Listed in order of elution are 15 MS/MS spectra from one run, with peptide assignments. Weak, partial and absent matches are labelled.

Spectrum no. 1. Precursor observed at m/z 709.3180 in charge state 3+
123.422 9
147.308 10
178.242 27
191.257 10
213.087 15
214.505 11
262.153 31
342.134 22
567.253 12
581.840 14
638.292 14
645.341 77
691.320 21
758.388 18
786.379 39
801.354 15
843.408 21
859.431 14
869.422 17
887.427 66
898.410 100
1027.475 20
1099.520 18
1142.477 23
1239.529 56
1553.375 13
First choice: RPTDSASATPDEPYAW(+3.99)DSR (0.85)
Labelled peaks:
ion	m/z
internal PD	213.087
y2	262.153
internal PDE	342.134
y4	567.253
y5	638.292
a8	758.388
b8	786.379
y6	801.354
a9	859.431
b9-H2O	869.422
b9	887.427
y7	898.410
b11	1099.520
y9	1142.477
y10	1239.529

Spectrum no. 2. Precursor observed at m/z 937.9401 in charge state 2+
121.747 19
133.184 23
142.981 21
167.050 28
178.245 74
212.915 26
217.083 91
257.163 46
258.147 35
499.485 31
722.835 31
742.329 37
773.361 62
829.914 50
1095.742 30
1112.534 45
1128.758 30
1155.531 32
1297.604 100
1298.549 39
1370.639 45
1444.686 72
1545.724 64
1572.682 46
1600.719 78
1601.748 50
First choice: SEITFNAQLEQSTEQK plus a sodium ion in place of a proton (+21.982 Da), site not determined (0.90)
Labelled peaks:
ion	m/z
b2	217.083
y2-H2O	257.163
y2-NH3	258.147
y12++	722.835
y13++	773.361
y14++	829.914
y9	1112.534
b10	1155.531
y11	1297.604
b12	1370.639
y12	1444.686
y13	1545.724
b14	1600.719

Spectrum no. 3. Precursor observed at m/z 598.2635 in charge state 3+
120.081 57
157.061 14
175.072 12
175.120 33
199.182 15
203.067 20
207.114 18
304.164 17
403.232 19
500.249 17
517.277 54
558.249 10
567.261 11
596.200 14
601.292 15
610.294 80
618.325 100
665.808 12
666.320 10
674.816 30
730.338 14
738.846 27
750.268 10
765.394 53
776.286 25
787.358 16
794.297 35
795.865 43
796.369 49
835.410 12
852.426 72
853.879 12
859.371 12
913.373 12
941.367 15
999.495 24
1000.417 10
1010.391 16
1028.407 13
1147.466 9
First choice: SDNQEPTFSFTNVER with a sodium ion in place of a proton (+21.982 Da) (unlocalised) (0.90)
Labelled peaks:
ion	m/z
Imm-F	120.081
a2	175.072
y1	175.120
b2	203.067
y2	304.164
y3	403.232
y8++	500.249
y4	517.277
b5	596.200
y5-NH3	601.292
y5	618.325
y11-H2O++	665.808
y11++	674.816
y12-NH3++	730.338
y12++	738.846
y6	765.394
b7-H2O	776.286
y13-NH3++	787.358
b7	794.297
y13++	795.865
y13++ isotope	796.369
y7	852.426
a8	913.373
b8	941.367
y8	999.495
b9-H2O	1010.391
b9	1028.407

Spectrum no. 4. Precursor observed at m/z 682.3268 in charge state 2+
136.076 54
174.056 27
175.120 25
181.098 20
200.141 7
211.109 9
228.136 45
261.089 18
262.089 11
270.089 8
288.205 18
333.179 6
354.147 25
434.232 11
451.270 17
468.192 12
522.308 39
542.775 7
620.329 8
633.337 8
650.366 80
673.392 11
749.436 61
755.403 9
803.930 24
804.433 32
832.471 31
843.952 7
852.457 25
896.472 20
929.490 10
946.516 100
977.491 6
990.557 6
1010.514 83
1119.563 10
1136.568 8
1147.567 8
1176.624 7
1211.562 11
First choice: YW(+3.99)NM(+15.99)VQAYLR (0.90)
Labelled peaks:
ion	m/z
Imm-Y	136.076
y1	175.120
internal VQ-CO	200.141
internal VQ	228.136
internal NM(+15.99)	262.089
y2	288.205
b2	354.147
y3	451.270
b3	468.192
y4	522.308
y5-NH3	633.337
y5	650.366
y6	749.436
y7-CH4SO	832.471
y7	896.472
y8-CH4SO	946.516
y8	1010.514

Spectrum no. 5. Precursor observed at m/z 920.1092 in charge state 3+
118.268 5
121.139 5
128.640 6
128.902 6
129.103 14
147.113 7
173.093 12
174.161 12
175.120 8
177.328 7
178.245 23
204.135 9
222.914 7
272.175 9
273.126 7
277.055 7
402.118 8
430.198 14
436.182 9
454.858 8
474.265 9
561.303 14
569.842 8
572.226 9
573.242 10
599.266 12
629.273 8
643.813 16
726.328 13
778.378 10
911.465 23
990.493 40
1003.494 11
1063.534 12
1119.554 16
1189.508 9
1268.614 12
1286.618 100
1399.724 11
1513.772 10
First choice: TASSTFVAGTSSFNLPYDGGHVSGNVGK at M+1 (0.90)
Labelled peaks:
ion	m/z
y1-H2O	129.103
y1	147.113
b2	173.093
y2	204.135
b5-H2O	430.198
internal SSFN	436.182
y5	474.265
y6	561.303
y13++	643.813
y10	911.465
y13-H2O	1268.614
y13	1286.618

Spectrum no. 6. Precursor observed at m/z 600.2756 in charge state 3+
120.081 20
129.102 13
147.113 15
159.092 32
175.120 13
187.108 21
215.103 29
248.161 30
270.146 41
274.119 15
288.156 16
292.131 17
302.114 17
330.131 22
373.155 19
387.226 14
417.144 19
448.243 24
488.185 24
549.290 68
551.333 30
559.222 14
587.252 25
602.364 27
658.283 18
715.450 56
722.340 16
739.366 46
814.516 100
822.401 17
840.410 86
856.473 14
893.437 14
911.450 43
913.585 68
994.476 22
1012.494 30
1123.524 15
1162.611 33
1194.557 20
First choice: VDDWAAETATW(+3.99)TAETK (0.90)
Labelled peaks:
ion	m/z
y1-H2O	129.102
y1	147.113
Imm-W	159.092
a2	187.108
b2	215.103
y2	248.161
internal DW-CO	274.119
internal TW(+3.99)	292.131
internal DW	302.114
b3	330.131
internal DWA	373.155
internal DDW	417.144
y4	448.243
y5	549.290
b5	587.252
b6	658.283
y6-NH3	722.340
y6	739.366
y7-H2O	822.401
y7	840.410
y8-H2O	893.437
y8	911.450
y9-H2O	994.476
y9	1012.494
y10-H2O	1123.524
y11-H2O	1194.557

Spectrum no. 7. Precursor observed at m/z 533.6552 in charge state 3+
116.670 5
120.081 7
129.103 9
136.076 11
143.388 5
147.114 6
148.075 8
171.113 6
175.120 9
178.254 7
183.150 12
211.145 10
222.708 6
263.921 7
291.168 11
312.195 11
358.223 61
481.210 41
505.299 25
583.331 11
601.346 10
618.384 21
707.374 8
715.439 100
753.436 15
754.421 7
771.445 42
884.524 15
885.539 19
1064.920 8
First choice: (+26.02)-KFPTTLGLPLTISGK (0.75)
Labelled peaks:
ion	m/z
Imm-F	120.081
y1-H2O	129.103
y1	147.114
internal LG	171.113
internal LP-CO	183.150
internal LP	211.145
y3	291.168
internal PLT	312.195
y7++	358.223
y5	505.299
b5-H2O	583.331
b5	601.346
y6	618.384
y7	715.439
b7-H2O	753.436
b7-NH3	754.421
b7	771.445
b8	884.524
y9	885.539

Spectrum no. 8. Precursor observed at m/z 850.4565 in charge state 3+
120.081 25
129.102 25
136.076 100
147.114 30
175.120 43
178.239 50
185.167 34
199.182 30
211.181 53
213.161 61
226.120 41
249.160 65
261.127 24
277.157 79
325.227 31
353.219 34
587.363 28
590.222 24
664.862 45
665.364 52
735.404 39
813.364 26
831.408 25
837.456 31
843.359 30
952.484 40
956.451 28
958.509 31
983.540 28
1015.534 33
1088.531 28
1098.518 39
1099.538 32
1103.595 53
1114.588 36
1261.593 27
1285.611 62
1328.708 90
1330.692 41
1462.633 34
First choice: IYLIDSPGVVYPQGDSETQIILK at M+1 (0.60)
Labelled peaks:
ion	m/z
y1-H2O	129.102
Imm-Y	136.076
y1	147.114
a2	249.160
b2	277.157
internal PGVV	353.219
y12++	664.862
y12++ isotope	665.364
b9	958.509
y10	1103.595
y12	1328.708

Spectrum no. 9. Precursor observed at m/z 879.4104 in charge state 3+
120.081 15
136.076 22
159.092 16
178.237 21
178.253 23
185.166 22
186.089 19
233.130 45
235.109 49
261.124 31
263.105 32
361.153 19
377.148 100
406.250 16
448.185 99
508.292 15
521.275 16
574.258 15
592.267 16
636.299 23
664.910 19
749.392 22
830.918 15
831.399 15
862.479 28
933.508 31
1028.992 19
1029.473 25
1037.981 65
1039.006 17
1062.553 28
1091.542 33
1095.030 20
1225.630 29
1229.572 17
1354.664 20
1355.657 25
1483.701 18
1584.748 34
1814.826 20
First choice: DFNAIPYTETEEYEALLDDMKK at M+1 (0.99)
Labelled peaks:
ion	m/z
Imm-F	120.081
Imm-Y	136.076
internal NA	186.089
internal PY-CO	233.130
a2	235.109
internal PY	261.124
b2	263.105
b3	377.148
y3	406.250
b4	448.185
y4	521.275
internal PYTET	592.267
y5	636.299
y6	749.392
y7	862.479
y8	933.508
y17-H2O++	1028.992
y17-NH3++	1029.473
y17++	1037.981
y9	1062.553
y10	1225.630
y11	1354.664
y11 isotope	1355.657
y12	1483.701
y13	1584.748
y15	1814.826

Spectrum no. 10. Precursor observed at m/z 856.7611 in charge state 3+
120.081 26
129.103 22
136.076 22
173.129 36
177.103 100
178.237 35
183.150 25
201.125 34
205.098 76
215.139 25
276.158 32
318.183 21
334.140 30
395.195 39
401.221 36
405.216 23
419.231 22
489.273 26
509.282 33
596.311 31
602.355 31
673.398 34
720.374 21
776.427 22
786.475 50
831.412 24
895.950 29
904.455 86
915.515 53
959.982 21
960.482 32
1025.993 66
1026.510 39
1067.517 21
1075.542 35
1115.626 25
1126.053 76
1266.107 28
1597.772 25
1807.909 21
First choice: GFITVNEPITDEDSLELALNVEK plus a sodium ion in place of a proton (+21.982 Da), site not determined (0.90)
Labelled peaks:
ion	m/z
Imm-F	120.081
y1-H2O	129.103
internal TV-CO	173.129
a2	177.103
internal TV	201.125
b2	205.098
internal IT	215.139
y2	276.158
b3	318.183
b4-H2O	401.221
b4	419.231
y4	489.273
y5	602.355
y6	673.398
y7	786.475
y16-NH3++	895.950
y16++	904.455
y8	915.515
y17-H2O++	959.982
y17-NH3++	960.482
y18++	1025.993
y19++	1075.542
y10	1115.626
y20++	1126.053
y14	1597.772
y16	1807.909

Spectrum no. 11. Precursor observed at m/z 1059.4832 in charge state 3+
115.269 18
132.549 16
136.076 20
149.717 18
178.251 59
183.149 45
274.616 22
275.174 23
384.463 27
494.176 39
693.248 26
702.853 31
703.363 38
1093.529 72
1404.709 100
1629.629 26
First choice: FEGC(+57.02)FIDSM(+15.99)QDQSPLPTLSC(+57.02)IEESLQK at M+1 (0.55)
Labelled peaks:
ion	m/z
y2	275.174
b4	494.176
y12++	702.853
y9	1093.529
y12	1404.709

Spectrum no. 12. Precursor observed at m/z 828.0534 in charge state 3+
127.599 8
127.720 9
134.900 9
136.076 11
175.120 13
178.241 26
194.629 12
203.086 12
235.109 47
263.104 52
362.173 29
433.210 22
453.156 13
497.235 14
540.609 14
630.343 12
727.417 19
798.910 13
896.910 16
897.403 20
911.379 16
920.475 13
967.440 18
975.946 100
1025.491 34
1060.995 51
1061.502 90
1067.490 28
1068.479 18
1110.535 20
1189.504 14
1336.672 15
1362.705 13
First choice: DFVAVGTGQEYLLGVC(+57.02)ENFWR with a sodium ion in place of a proton (+21.982 Da); the site is not settled (0.40)
Labelled peaks:
ion	m/z
Imm-Y	136.076
y1	175.120
a2	235.109
b2	263.104
b3	362.173
b4	433.210
y14++	896.910
y6	911.379
y16-NH3++	967.440
y16++	975.946
y18++	1060.995
y18++ isotope	1061.502
y19++	1110.535

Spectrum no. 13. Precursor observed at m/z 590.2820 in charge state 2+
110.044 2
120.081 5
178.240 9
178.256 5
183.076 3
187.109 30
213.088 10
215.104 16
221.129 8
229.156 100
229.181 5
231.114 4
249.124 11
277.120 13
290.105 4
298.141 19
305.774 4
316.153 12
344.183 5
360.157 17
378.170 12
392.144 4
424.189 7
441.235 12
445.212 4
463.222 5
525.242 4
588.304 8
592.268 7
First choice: DVTFEFPDPI (0.99)
Labelled peaks:
ion	m/z
Imm-F	120.081
a2	187.109
internal PD	213.088
b2	215.104
internal TF-CO	221.129
y2	229.156
internal TF-H2O	231.114
internal TF	249.124
internal FE	277.120
b3-H2O	298.141
b3	316.153
y3	344.183
internal FPD	360.157
internal TFE	378.170
internal FEF	424.189
y4	441.235
b4-H2O	445.212
b4	463.222
y5	588.304
b5	592.268

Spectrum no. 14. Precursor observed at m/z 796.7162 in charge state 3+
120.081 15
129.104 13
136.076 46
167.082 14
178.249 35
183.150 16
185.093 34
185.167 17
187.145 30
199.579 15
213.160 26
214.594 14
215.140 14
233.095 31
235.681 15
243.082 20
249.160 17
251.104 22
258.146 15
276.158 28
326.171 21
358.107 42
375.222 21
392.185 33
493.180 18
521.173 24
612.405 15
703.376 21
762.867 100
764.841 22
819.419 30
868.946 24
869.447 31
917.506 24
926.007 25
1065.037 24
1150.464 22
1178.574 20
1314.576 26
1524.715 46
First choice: EMDYIVLPIDMETIDNVVEK with a sodium ion in place of a proton (+21.982 Da) (unlocalised) (0.40)
Labelled peaks:
ion	m/z
y1-H2O	129.104
Imm-Y	136.076
internal IV-CO	185.167
internal TI-CO	187.145
internal IV	213.160
internal TI	215.140
a2	233.095
b2-H2O	243.082
internal ID(+21.98)	251.104
y2-H2O	258.146
y2	276.158
b3-H2O	358.107
y3	375.222
internal DYI	392.185
b4-H2O	521.173
y6	703.376
y13++	762.867
y14++	819.419
y15++	868.946
y15++ isotope	869.447
y8	917.506
y11	1314.576
y13	1524.715

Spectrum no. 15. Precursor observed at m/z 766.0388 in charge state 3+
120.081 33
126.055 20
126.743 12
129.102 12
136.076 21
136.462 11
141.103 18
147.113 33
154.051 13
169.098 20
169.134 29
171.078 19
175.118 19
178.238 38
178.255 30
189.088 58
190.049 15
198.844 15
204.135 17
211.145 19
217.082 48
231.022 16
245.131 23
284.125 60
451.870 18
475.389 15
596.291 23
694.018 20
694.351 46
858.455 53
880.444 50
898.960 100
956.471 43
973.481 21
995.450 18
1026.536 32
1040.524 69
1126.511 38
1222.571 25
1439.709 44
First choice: SEPADPFISLLMDPLEESVGK with a sodium ion in place of a proton (+21.982 Da); the site is not settled (0.40)
Labelled peaks:
ion	m/z
Imm-F	120.081
y1-H2O	129.102
internal PA-CO	141.103
y1	147.113
internal PA	169.098
a2	189.088
y2	204.135
internal PL	211.145
b2	217.082
internal PF	245.131
internal PAD	284.125
y19+++	694.018
y19+++ isotope	694.351
y8	858.455
y16++	898.960
y17++	956.471
y9	995.450
y19++	1040.524
y10	1126.511
y11-NH3	1222.571
y13	1439.709

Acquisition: This one is from Caenorhabditis elegans. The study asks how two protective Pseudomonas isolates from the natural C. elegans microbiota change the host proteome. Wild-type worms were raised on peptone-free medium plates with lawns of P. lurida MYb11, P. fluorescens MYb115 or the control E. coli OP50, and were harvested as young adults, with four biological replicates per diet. About 1,500 worms per replicate were lysed with SDS/guanidinium buffer, sonicated with glass beads, reduced, alkylated and digested by SP3. Label-free DDA HCD nanoLC-MS/MS used a 2 h gradient on a 50 cm C18 column with an Orbitrap Fusion Lumos. Conditions of this sample: material: whole body; genotype: wild type; treatment: Pseudomonas lurida MYb11; time: 12 h post L4 (young adult); medium: peptone-free medium plates. Digestion of the proteins employed trypsin. Setup: Orbitrap Fusion Lumos, HCD.